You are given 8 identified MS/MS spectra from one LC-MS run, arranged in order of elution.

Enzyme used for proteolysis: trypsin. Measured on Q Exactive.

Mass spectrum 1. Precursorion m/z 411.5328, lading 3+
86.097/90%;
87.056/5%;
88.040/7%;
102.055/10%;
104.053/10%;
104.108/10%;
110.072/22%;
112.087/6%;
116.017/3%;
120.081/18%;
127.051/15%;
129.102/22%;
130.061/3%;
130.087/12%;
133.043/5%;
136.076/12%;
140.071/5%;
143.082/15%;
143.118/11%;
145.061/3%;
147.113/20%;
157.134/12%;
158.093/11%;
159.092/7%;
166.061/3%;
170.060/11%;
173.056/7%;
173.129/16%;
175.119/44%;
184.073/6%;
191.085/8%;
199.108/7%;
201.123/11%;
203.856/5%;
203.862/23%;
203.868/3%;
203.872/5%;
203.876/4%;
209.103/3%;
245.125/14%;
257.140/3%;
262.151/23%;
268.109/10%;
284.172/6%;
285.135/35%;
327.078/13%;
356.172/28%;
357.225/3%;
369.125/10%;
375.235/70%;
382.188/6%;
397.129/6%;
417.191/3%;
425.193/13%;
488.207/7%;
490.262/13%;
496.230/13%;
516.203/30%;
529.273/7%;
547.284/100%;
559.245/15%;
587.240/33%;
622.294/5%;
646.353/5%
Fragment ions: 86.097 immonium L/I, 88.040 immonium D, 110.072 immonium H, 112.087 immonium R-NH3, 120.081 immonium F, 133.043 immonium C(cam), 145.061 int(GD-CO), 158.093 y1-NH3, 173.056 int(GD), 173.129 int(LS-CO), 175.119 y1, 201.123 int(LS), 209.103 int(HA), 245.125 y2-NH3, 257.140 a2, 262.151 y2, 285.135 b2, 356.172 b3, 357.225 y3-H2O, 375.235 y3, 488.207 a4, 490.262 y4, 516.203 b4, 529.273 y5-H2O, 547.284 y5, 559.245 a5, 587.240 b5, 646.353 y6
Shortlist:
1) FHAC[+57.0215]AVGDLSR: 0.99
Modified residues: carbamidomethylation on C4 | Formula: C52H81N17O16S | Mass error: -0.2 ppm

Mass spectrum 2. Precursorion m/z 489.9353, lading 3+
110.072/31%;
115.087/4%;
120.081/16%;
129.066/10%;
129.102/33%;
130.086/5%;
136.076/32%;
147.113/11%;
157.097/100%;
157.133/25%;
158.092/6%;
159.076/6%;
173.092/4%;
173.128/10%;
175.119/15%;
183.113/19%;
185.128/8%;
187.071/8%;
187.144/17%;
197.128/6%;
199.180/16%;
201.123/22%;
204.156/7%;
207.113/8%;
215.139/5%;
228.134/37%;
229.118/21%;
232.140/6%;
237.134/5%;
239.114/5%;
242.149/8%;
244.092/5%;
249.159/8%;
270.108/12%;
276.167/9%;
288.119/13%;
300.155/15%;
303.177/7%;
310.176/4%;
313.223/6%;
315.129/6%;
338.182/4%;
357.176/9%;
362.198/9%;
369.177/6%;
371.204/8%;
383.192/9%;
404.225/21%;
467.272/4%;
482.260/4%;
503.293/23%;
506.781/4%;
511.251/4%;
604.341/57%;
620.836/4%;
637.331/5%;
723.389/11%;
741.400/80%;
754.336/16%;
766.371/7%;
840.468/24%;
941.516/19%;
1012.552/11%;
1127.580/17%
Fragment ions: 110.072 immonium H, 129.066 int(GA), 129.102 a2, 157.097 b2, 157.133 int(AL-CO), 158.092 y1-NH3, 159.076 int(DA-CO), 173.092 int(AT), 173.128 int(TV-CO), 175.119 y1, 183.113 int(TV-H2O), 185.128 int(AL), 187.071 int(DA), 201.123 int(TV), 228.134 b3, 229.118 int(LD), 232.140 y2, 237.134 int(VH), 239.114 int(HT), 242.149 int(GAL), 270.108 int(DAT-H2O), 288.119 int(DAT), 300.155 int(ALD), 303.177 y3, 338.182 int(TVH), 357.176 int(GALD), 362.198 y7-H2O(2+), 371.204 y7(2+), 404.225 y4, 503.293 y5, 506.781 y10(2+), 604.341 y6, 620.836 y12(2+), 723.389 y7-H2O, 741.400 y7, 840.468 y8, 941.516 y9, 1012.552 y10, 1127.580 y11
Shortlist:
1) VGALDATVHTVTAGR: 0.99
Modified residues: none | Formula: C62H106N20O21 | Mass error: -0.0 ppm

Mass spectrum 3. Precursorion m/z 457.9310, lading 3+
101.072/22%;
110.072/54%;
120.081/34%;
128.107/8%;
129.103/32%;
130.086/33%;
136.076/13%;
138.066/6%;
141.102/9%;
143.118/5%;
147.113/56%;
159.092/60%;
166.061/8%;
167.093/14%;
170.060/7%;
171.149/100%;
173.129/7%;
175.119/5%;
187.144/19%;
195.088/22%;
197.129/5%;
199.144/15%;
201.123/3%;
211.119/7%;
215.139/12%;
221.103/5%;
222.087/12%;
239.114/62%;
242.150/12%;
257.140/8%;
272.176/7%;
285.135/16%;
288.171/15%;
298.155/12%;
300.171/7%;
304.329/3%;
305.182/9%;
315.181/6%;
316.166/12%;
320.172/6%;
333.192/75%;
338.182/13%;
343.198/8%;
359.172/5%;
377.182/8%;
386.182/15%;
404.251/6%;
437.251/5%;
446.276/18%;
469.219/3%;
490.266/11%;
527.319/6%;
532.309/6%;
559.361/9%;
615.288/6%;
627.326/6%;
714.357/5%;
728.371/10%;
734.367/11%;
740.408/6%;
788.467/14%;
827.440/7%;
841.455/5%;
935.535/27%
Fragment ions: 101.072 immonium Q, 110.072 immonium H, 120.081 immonium F, 129.103 y1-H2O, 130.086 y1-NH3, 147.113 y1, 159.092 immonium W, 171.149 a2, 173.129 int(VT-CO), 199.144 b2, 201.123 int(VT), 211.119 int(TH-CO), 221.103 int(TH-H2O), 239.114 int(TH), 242.150 int(QI), 257.140 int(HF-CO), 272.176 int(IW-CO), 285.135 int(HF), 300.171 int(IW), 315.181 y2-H2O, 316.166 y2-NH3, 320.172 int(VTH-H2O), 333.192 y2, 338.182 int(VTH), 343.198 int(TQI), 359.172 int(FTQ-H2O), 377.182 int(FTQ), 386.182 int(THF), 437.251 b4, 446.276 y3, 490.266 int(FTQI), 559.361 y4, 788.467 y6, 935.535 y7
Shortlist:
1) VVTHFTQIIWK: 0.99
Modified residues: none | Formula: C67H102N16O15 | Mass error: +0.1 ppm

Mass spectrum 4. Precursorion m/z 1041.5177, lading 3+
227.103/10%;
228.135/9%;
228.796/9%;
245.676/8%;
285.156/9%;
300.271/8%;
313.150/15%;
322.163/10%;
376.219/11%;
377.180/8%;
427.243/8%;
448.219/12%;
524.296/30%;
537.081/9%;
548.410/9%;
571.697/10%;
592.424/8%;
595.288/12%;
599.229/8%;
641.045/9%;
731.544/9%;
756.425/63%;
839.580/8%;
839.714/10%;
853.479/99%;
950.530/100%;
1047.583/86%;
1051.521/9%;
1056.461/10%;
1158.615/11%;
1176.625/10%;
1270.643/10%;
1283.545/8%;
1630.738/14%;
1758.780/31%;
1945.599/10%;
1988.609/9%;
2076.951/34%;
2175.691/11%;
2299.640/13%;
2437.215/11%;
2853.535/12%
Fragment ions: 227.103 int(EP), 313.150 int(PTN), 376.219 y3, 377.180 int(NYV), 427.243 y8(2+), 524.296 y10(2+), 756.425 y7, 853.479 y8, 950.530 y9, 1047.583 y10, 1051.521 y19(2+), 1158.615 y11-H2O, 1176.625 y11
Shortlist:
1) GIFPTNYVEVRPVDEDDEPPPPPSVTQK: 0.90
Modified residues: none | Formula: C140H212N34O47 | Mass error: +2.2 ppm

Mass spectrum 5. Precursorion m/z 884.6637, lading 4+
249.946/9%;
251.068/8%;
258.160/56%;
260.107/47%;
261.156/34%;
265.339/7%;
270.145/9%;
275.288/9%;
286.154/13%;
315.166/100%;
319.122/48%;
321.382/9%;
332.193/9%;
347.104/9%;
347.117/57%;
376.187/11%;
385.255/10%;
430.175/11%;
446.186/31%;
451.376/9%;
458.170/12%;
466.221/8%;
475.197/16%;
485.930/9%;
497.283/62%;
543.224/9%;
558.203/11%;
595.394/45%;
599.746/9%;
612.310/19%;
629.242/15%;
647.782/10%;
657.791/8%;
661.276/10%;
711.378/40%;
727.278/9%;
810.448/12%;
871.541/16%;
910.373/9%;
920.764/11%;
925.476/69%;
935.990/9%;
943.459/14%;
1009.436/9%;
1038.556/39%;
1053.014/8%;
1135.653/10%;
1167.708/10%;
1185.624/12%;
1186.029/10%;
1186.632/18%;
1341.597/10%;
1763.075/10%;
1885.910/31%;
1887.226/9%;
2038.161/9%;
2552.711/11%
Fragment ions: 258.160 int(WV-CO), 260.107 int(VC[+57.0215]), 261.156 y2, 286.154 int(WV), 315.166 b3, 319.122 int(C[+57.0215]W-CO), 347.104 int(EGC[+57.0215]), 347.117 int(C[+57.0215]W), 376.187 int(FLD), 446.186 int(VC[+57.0215]W), 458.170 b4-NH3, 475.197 b4, 497.283 y4, 543.224 int(PPTC[+57.0215]S), 612.310 y5, 661.276 b5, 711.378 y6, 810.448 y7, 925.476 y8, 943.459 y17(2+), 1038.556 y9, 1185.624 y10, 1885.910 y17
Shortlist:
1) TNVC[+57.0215]WVEEGC[+57.0215]SSLKPPTC[+57.0215]SSAFLDVVDHVNK: 0.90
Modified residues: carbamidomethylation on C4, carbamidomethylation on C10 and carbamidomethylation on C18 | Formula: C151H235N41O51S3 | Mass error: +1.1 ppm

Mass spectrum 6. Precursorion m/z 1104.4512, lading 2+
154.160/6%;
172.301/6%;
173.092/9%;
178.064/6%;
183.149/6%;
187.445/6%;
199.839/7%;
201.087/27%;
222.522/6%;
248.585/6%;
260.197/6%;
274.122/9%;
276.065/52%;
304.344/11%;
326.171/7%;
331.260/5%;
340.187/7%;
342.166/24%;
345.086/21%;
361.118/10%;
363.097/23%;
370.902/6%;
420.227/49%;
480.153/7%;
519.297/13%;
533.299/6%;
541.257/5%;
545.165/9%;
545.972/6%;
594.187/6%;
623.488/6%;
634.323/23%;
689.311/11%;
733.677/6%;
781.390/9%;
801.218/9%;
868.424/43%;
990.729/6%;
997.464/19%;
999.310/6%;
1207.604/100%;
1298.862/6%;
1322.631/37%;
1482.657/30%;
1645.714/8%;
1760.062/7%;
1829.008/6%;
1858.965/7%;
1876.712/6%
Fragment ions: 173.092 a2, 201.087 b2, 260.197 y2, 274.122 int(C[+57.0215]L), 276.065 int(C[+57.0215]D), 326.171 int(DPL), 340.187 int(PLE), 345.086 int(C[+57.0215]DS-H2O), 361.118 b3, 363.097 int(C[+57.0215]DS), 420.227 y3, 519.297 y4, 545.165 b5-H2O, 634.323 y5, 689.311 int(PLESFD), 781.390 y6, 868.424 y7, 997.464 y8, 1207.604 y10, 1322.631 y11, 1482.657 y12, 1645.714 y13
Shortlist:
1) AEC[+57.0215]DSYC[+57.0215]DPLESFDVC[+57.0215]LK: 0.99
Modified residues: carbamidomethylation on C3, carbamidomethylation on C7 and carbamidomethylation on C16 | Formula: C92H138N22O35S3 | Mass error: +1.0 ppm

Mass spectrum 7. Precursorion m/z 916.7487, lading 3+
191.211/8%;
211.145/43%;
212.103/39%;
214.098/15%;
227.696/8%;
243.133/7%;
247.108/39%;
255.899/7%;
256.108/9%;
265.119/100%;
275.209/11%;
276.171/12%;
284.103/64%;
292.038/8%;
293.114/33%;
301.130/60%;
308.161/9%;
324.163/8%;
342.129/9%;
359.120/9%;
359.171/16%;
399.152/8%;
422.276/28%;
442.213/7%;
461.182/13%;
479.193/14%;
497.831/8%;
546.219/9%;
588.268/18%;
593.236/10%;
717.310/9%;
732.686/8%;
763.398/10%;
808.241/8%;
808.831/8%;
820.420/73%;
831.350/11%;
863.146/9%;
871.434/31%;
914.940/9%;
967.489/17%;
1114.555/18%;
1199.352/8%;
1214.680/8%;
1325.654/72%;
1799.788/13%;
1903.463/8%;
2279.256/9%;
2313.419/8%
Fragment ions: 211.145 int(PL), 212.103 int(NP), 265.119 a2, 275.209 y2, 276.171 int(FK), 293.114 b2, 301.130 int(WN), 342.129 int(PED), 359.120 int(DEN), 359.171 int(PNF), 399.152 int(GPED), 422.276 y3, 461.182 b3-H2O, 479.193 b3, 588.268 int(PLFDD), 593.236 b4, 717.310 int(PLFDDE), 763.398 y6, 820.420 y7, 967.489 y8, 1114.555 y9, 1325.654 y11
Shortlist:
1) EYWNPLFDDENPNFFGPEDFKK: 0.90
Modified residues: none | Formula: C130H170N28O39 | Mass error: +2.3 ppm

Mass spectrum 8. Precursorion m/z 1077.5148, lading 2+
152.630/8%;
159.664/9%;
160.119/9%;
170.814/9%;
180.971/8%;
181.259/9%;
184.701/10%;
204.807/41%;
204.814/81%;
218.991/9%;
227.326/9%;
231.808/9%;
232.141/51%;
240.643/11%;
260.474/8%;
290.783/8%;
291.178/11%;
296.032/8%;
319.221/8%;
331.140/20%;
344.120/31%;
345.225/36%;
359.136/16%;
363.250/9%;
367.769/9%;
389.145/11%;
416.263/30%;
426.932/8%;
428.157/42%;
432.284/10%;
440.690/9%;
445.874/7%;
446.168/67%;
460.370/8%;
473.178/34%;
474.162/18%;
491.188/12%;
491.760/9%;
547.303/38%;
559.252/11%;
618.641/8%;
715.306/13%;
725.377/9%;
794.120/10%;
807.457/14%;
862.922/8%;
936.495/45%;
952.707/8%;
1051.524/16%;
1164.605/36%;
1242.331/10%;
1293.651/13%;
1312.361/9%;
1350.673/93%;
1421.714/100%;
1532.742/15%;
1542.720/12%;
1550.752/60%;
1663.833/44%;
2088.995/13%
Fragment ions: 232.141 y2, 344.120 b4, 345.225 y3, 416.263 y4, 473.178 b5-H2O, 474.162 b5-NH3, 491.188 b5, 547.303 y5, 715.306 b7-H2O, 807.457 y7, 936.495 y8, 1051.524 y9, 1164.605 y10, 1293.651 y11, 1350.673 y12, 1421.714 y13, 1532.742 y14-H2O, 1550.752 y14, 1663.833 y15
Shortlist:
1) DGNGFIEAGELDEFLMALGR: 0.99
Modified residues: none | Formula: C94H144N24O32S | Mass error: +2.4 ppm